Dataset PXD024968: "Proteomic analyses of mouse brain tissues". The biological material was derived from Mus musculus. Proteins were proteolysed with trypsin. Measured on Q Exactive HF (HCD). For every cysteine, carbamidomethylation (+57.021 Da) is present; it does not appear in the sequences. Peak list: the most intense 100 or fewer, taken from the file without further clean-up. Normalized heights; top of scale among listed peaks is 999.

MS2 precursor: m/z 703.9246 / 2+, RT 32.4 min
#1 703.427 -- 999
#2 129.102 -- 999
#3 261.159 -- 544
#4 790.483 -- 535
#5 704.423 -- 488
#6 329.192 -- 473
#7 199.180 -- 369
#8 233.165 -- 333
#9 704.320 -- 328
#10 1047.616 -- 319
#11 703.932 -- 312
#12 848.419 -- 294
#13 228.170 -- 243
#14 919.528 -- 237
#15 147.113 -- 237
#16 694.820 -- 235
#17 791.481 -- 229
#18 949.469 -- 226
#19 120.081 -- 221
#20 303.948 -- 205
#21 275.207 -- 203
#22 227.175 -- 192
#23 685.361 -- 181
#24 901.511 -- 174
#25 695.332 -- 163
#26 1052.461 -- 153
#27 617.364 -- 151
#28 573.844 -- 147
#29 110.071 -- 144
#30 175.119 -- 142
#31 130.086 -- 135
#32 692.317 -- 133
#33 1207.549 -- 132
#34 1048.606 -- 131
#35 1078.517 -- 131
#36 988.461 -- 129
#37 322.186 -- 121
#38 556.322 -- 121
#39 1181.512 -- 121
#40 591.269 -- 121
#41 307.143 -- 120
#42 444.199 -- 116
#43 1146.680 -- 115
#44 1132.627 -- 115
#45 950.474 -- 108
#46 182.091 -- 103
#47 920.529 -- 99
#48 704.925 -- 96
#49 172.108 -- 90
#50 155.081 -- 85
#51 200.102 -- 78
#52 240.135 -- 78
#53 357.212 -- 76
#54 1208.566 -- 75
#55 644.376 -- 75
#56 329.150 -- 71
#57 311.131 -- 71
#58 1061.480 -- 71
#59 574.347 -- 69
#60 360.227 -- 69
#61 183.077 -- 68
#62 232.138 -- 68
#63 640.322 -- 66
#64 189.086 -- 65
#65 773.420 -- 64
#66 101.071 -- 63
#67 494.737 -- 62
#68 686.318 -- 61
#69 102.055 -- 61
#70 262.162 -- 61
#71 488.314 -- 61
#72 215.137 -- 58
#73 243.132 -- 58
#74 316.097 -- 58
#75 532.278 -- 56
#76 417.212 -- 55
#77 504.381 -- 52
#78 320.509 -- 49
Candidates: {"LFVKEPATFVKK": "99%"}
PTMs: none | Calculated monoisotopic mass: 1405.8333 Da | Error: +0.9 ppm | Explained intensity: 39% | Backbone bonds with an ion: 6 of 11 | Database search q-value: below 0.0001 | Source protein: Titin (Ttn, A2ASS6) | Position in protein: 6868-6879 | Taxon: Mus musculus | Measured neutral mass: 1405.835 Da
Fragment matches: 102.06 imm E | 120.08 imm F | 129.10 y1-H2O | 130.09 y1-NH3 | 147.11 y1 | 233.17 a2 | 261.16 b2 | 262.16 b2 13C | 275.21 y2 | 357.21 internal-VKE | 360.23 b3 | 417.21 internal-PATF | 488.31 b4 | 573.84 y10²⁺ | 574.35 y10²⁺ 13C | 617.36 b5 | 644.38 internal-PATFVK | 790.48 y7 | 791.48 y7 13C | 901.51 y8-H2O | 919.53 y8 | 920.53 y8 13C | 1047.62 y9 | 1132.63 b10 | 1146.68 y10